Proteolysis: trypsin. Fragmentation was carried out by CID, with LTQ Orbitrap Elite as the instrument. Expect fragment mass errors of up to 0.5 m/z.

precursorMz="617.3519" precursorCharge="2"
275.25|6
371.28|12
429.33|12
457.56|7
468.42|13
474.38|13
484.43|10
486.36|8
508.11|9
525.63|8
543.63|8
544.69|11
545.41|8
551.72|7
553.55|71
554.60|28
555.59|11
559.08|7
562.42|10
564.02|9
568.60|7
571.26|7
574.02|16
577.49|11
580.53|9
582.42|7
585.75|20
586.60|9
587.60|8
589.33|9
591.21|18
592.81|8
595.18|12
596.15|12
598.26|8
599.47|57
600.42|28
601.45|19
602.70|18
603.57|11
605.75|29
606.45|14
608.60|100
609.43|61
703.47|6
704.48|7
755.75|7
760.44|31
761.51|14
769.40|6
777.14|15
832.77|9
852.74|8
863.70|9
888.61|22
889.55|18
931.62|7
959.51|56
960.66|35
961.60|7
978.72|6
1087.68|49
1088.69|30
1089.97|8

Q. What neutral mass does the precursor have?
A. Applying (m/z − 1.00728) × 2 yields 1232.689 Da.

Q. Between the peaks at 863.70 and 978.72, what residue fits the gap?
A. The residue mass of aspartate (D) is 115.03, which matches the gap of 115.02.

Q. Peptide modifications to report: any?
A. No, there is none to report.

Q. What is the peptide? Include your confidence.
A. VRDLFEQAKK
Posterior probability: 0.99

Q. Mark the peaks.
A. prec-H2O++ 608.60, b8 959.51, b9 1087.68, b8 M+1 960.66, b6 760.44, b9 M+1 1088.69, b7 888.61, b6 M+1 761.51, y4 474.38, b3 371.28, b4 484.43, y7 863.70, a8 931.62, y2 275.25, y8 978.72

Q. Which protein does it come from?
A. ATP-dependent zinc metalloprotease FtsH (ftsH, A0A9P3YRT0), residues 244 to 253; number of other genes with the same peptide: 2.

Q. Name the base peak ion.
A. m/z 608.60 is identified as prec-H2O++, representing the whole peptide after loss of water.